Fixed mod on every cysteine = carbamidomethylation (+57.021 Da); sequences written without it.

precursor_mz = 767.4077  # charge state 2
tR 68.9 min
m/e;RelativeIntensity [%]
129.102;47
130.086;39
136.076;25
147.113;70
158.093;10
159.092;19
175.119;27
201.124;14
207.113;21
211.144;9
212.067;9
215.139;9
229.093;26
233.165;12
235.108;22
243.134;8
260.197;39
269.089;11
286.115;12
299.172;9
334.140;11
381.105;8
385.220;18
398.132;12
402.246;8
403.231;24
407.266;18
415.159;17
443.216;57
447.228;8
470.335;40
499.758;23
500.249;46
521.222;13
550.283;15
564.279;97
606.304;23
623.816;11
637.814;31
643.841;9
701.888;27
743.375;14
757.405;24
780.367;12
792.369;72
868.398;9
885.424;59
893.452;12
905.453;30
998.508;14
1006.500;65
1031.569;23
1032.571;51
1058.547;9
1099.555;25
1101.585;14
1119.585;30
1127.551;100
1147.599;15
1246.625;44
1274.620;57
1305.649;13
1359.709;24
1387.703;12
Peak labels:
147.113  y1+ +K
260.197  y2+ +I
407.266  y3+ +F
235.108  b2+ +YA
885.424  b7+
443.216  b7++
998.508  b8+ +I
499.758  b8++
1127.551  b9+ +E
564.279  b9++
1274.620  b10+ +F
637.814  b10++
1387.703  b11+ +I
129.102  y1-H2O+
130.086  y1-NH3+
868.398  b7-NH3+
207.113  a2+
1099.555  a9+
1246.625  a10+
1359.709  a11+
215.139  internal-IE-CO
243.134  internal-IE
136.076  immonium Y
Proposed sequence: YAIHREDIEFIK 99%
PTMs: none | Formula: C71H108N18O20 | Calculated mass: 1532.7987 Da | Error: +1.4 ppm | Share of listed intensity explained: 51% | Taxon: Fusobacterium nucleatum | Observed mass: 1532.801 Da

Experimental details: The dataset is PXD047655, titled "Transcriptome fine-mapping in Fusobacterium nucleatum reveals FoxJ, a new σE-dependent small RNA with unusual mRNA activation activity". Material from Fusobacterium nucleatum subsp. nucleatum ATCC 23726 was analysed. Experimental condition: strain: ATCC 23726; material: cells; genome: NZ_CP028109.1. Peptides were produced with trypsin as the protease. Spectra were recorded on Orbitrap Fusion using HCD fragmentation.